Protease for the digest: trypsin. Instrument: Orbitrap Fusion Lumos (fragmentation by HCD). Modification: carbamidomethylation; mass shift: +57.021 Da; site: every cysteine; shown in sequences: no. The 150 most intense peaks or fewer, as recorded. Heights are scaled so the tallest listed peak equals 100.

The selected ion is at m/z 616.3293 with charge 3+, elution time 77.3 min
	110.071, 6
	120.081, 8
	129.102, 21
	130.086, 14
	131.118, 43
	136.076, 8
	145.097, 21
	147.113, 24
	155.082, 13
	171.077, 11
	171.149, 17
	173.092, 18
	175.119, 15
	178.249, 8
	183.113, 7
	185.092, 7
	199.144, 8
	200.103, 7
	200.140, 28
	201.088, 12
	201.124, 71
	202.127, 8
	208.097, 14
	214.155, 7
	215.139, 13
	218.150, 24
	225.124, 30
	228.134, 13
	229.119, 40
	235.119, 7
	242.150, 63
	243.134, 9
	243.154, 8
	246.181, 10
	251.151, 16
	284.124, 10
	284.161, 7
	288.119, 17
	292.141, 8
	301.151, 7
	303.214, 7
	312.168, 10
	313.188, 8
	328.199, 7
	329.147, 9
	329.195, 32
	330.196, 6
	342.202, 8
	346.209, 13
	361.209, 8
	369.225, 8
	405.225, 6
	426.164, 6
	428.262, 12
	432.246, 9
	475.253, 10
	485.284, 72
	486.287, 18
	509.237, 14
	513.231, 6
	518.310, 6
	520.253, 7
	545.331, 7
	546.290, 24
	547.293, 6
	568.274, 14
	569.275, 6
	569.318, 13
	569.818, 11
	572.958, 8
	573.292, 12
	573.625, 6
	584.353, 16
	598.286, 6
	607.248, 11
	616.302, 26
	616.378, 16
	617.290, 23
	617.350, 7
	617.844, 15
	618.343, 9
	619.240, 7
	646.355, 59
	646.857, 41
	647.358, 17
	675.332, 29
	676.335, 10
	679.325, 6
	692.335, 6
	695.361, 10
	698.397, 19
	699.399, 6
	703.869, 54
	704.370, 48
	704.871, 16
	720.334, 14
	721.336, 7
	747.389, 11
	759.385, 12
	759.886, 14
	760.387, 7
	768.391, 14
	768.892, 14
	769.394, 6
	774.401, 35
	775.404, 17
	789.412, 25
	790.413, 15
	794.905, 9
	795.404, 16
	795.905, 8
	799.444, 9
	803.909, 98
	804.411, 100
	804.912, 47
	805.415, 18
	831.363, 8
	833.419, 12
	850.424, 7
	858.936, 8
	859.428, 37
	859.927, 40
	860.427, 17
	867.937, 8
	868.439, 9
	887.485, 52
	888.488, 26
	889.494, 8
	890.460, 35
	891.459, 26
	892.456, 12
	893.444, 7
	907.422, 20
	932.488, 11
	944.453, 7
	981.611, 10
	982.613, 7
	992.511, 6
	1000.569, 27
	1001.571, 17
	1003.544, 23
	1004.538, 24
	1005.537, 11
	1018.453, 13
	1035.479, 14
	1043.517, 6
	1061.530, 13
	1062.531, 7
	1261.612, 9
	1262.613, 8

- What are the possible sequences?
  IQAENGPHLLVEAEQAK [99%]

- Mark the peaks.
  imm. H = 110.07, y1-H2O = 129.10, y1-NH3 = 130.09, y1 = 147.11, y2-H2O = 200.14, y2-NH3 = 201.12, y2-NH3 isotope = 202.13, a2 = 214.16, y2 = 218.15, b2-NH3 = 225.12, b2 = 242.15, b2 isotope = 243.15, int GPH = 292.14, b3 = 313.19, y3-H2O = 328.20, int QAE = 329.15, int LVE = 342.20, y3 = 346.21, int GPHL = 405.23, y4 = 475.25, y5 = 546.29, y5 isotope = 547.29, y10++ = 569.32, y10++ isotope = 569.82, y12++ = 646.36, y12++ isotope = 646.86, y12++ 2nd isotope = 647.36, y6 = 675.33, y6 isotope = 676.34, b7-H2O = 692.34, y14-NH3++ = 759.39, y14-NH3++ isotope = 759.89, y14-NH3++ 2nd isotope = 760.39, y7 = 774.40, y7 isotope = 775.40, y15-NH3++ = 794.91, y15-NH3++ isotope = 795.40, y15-NH3++ 2nd isotope = 795.91, y16-NH3++ = 858.94, y8 = 887.49, y8 isotope = 888.49, y8 2nd isotope = 889.49, y9 = 1000.57, y9 isotope = 1001.57

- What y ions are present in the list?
  y1, y2, y3, y4, y5, y6, y7, y8, y9, y10 and y12.

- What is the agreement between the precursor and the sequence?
  With a calculated m/z of 616.3268, the error comes to +4.1 ppm.